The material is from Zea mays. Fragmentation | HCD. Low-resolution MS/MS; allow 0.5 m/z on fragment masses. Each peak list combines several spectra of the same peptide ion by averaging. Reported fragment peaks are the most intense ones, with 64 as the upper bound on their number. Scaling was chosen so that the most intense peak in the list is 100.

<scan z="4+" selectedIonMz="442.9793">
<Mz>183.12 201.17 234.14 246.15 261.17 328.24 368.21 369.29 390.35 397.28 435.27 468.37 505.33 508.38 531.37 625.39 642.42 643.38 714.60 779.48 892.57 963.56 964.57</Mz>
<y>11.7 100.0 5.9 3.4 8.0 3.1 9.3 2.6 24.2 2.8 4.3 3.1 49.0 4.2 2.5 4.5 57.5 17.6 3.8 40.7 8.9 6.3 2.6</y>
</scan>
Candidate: DLLPYGFAIHHAGMAR [90%]
Elemental formula: C81H121N23O20S
Calculated monoisotopic mass: 1767.8879 Da
Intensity explained: 85%
Marked peaks: 201.17 -> a2 | 246.15 -> y2 | 390.35 -> y7 2+ or y11 3+ | 505.33 -> y5 | 625.39 -> y6-NH3 | 642.42 -> y6 | 643.38 -> y6 iso1 | 714.60 -> y13 2+ | 779.48 -> y7 | 892.57 -> y8 | 963.56 -> y9 | 964.57 -> y9 iso1